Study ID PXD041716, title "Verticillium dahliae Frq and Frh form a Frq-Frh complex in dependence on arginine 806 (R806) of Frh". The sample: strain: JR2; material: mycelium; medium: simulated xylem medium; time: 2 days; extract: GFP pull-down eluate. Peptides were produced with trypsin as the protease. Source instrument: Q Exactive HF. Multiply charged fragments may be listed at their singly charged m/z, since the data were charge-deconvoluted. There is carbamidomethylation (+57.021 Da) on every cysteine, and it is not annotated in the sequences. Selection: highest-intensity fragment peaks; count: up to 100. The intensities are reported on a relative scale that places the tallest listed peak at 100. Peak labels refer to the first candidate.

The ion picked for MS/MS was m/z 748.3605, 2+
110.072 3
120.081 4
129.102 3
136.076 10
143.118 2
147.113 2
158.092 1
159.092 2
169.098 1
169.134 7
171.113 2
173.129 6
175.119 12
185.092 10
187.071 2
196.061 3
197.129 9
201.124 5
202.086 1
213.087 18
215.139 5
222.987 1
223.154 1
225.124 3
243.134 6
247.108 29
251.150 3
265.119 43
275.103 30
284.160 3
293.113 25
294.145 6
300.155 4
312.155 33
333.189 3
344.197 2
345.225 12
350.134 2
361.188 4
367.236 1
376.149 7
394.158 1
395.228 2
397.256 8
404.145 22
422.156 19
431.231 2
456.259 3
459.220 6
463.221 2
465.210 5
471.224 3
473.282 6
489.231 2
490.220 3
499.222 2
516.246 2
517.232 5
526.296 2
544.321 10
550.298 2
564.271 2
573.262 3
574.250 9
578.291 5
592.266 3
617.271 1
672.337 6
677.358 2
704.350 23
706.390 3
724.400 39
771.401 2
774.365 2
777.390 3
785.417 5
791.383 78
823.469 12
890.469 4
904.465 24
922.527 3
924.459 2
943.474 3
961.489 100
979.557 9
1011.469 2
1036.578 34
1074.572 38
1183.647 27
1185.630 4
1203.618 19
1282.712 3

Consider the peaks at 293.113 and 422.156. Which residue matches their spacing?
The difference is 129.043, which corresponds to glutamate (E), residue mass 129.043.

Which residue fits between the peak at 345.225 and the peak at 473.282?
Observed difference: 128.057. Matching residue: glutamine (Q). Residue mass: 128.059.

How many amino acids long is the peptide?
Peptide length = 13 residues.

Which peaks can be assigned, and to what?
y1 (175.119), y3 (345.225), y4 (473.282), y5 (544.321), y6 (704.350), y7 (791.383), y8 (904.465), y9 (961.489), y10 (1074.572), y11 (1203.618), b2 (293.113), b3 (422.156), b5 (592.266), y1-NH3 (158.092), y4-NH3 (456.259), y9-H2O (943.474), b2-H2O (275.103), b3-H2O (404.145), b4-H2O (517.232), b5-H2O (574.250), b7-H2O (774.365), a2 (265.119), a3 (394.158), internal LG-CO (143.118), internal LG (171.113), internal LS-CO (173.129), internal LS (201.124), internal EL-CO (215.139), internal EL-H2O (225.124), internal EL (243.134), internal ELG (300.155), internal YELG (463.221), immonium Y (136.076)

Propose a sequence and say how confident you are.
{"EYELGLSCAQGIR": 0.99}

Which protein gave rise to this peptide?
Valine--tRNA ligase, mitochondrial (VDGE_02335, A0A444RLI5), residues 878 to 890; the same sequence is also encoded elsewhere (other genes: 1).

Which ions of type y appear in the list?
y1, y3, y4, y5, y6, y7, y8, y9, y10 and y11.

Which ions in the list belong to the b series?
b2, b3 and b5.